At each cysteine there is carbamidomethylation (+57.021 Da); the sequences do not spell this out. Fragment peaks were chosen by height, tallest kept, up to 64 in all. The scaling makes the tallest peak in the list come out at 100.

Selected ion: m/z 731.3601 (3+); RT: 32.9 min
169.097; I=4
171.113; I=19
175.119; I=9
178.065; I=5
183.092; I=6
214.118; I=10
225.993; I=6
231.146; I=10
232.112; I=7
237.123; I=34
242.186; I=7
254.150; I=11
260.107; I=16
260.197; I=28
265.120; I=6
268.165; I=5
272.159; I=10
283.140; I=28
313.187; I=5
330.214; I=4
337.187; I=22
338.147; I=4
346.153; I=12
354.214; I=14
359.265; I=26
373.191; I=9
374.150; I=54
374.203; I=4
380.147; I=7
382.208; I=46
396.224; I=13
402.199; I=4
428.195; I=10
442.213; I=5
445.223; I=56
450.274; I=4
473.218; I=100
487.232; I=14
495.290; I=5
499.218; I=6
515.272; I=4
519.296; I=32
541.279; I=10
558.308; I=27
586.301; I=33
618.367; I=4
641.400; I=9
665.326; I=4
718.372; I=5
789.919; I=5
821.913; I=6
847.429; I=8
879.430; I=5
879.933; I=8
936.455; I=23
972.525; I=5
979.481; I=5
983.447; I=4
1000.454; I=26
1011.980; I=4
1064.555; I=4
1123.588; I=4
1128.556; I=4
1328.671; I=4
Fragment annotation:
y9+ 1000.454
y10+ +K 1128.556
y12+ +SL 1328.671
y16++ 821.913
y17++ +D 879.430
b2+ +GI 171.113
b3+ +T 272.159
y9-CH4SO+ 936.455
y10-CH4SO+ 1064.555
y16-CH4SO++ 789.919
y17-CH4SO++ 847.429
b3-H2O+ 254.150
y17++ M+1 879.933
Candidates, best first:
1) GITYDSGGISLKPAGHNETM[+15.9949]K - 90%
Mods: oxidation on M20 | Elemental formula: C93H150N26O33S | Theoretical neutral mass: 2191.0579 Da | Protein match: Probable cytosol aminopeptidase (pepA, A0ABY6I793) | Species: Streptomyces peucetius | Precursor neutral mass: 2191.058 Da | Order not fixed by the main ion series: G1-I2, S6-I9, S10-L11, P13-K21

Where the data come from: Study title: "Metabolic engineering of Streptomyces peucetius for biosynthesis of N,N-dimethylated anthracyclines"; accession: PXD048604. This one is from Streptomyces peucetius subsp. caesius. Digestion was done with trypsin. Fragment spectra were generated by HCD and measured on Q Exactive HF.